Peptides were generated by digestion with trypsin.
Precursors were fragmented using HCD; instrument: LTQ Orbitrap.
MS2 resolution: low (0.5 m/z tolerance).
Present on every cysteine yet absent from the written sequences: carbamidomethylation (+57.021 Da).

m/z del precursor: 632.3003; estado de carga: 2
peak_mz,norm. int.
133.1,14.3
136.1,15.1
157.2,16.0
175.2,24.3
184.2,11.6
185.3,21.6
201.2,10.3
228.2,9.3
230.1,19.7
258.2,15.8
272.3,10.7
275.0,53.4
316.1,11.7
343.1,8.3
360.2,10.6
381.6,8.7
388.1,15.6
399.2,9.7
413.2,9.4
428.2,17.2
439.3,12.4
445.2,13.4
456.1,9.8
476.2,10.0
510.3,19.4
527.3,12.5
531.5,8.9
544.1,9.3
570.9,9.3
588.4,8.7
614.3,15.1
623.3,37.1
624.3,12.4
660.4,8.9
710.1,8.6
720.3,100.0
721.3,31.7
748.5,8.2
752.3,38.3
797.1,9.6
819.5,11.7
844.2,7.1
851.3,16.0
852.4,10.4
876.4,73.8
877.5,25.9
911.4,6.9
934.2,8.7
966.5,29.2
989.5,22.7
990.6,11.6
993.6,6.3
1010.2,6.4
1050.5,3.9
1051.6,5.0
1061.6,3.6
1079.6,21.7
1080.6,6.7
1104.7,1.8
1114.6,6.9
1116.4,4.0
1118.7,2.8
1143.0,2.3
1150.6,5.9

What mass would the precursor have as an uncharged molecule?
Mass (neutral) 1262.586 Da, computed as (m/z − 1.00728) × 2.

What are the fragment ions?
* 175.2 = y1
* 720.3 = y5
* 819.5 = y6
* 876.4 = y7
* 989.5 = y8
* 275.0 = b2
* 388.1 = b3
* 445.2 = b4
* 428.2 = b4-NH3
* 527.3 = b5-NH3
* 133.1 = a1
* 360.2 = a3
* 1061.6 = a9
* 721.3 = y5 iso1
* 877.5 = y7 iso1
* 990.6 = y8 iso1

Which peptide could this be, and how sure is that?
CNIGVPWFDR
Match confidence: 0.99